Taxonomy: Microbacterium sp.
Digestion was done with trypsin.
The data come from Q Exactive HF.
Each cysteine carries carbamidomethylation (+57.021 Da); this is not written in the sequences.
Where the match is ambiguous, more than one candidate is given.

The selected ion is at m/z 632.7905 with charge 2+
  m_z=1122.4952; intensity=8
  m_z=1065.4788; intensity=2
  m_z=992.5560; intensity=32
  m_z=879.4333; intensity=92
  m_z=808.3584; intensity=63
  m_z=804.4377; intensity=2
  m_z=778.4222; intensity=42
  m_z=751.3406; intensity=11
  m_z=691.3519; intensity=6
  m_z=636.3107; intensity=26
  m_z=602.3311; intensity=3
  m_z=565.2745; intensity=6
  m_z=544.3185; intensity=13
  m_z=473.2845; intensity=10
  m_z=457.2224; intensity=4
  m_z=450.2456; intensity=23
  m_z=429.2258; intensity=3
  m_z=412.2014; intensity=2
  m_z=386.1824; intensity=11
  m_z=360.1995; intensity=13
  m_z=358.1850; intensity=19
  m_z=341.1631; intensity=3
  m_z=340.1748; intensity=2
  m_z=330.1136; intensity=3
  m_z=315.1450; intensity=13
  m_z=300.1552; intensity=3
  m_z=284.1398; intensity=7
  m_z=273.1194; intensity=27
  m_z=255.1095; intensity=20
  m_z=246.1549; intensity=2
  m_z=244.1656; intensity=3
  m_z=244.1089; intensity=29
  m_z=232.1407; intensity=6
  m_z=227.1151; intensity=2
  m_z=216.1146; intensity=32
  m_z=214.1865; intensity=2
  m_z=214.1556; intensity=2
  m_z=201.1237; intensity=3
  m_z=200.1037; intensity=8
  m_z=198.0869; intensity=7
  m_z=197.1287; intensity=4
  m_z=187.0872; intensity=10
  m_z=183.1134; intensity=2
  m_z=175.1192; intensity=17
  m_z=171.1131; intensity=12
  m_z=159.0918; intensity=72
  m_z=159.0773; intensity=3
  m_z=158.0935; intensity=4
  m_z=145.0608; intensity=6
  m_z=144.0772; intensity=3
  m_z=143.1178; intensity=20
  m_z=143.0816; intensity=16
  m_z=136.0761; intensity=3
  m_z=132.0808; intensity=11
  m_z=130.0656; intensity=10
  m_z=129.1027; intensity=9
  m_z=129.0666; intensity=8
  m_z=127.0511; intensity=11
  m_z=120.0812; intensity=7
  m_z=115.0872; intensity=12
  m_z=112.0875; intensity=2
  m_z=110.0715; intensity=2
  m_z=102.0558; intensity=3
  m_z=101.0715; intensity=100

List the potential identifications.
AAGWAGDADAFGR (confidence 99%)

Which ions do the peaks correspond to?
112.0875 [imm. R-NH3], 115.0872 [a2], 120.0812 [imm. F], 143.0816 [b2], 158.0935 [y1-NH3], 159.0918 [imm. W], 175.1192 [y1], 200.1037 [b3], 232.1407 [y2], 315.1450 [int AGW], 358.1850 [a4], 386.1824 [b4], 429.2258 [a5], 450.2456 [y4], 457.2224 [b5], 565.2745 [y5], 636.3107 [y6], 751.3406 [y7], 808.3584 [y8], 1065.4788 [y10], 1122.4952 [y11]
Probably mixed in: GSQITFSALGQR/2 at m/z 632.84, with 145.0608 [b2], 273.1194 [b3], 360.1995 [y3], 473.2845 [y4], 544.3185 [y5], 778.4222 [y7], 992.5560 [y9]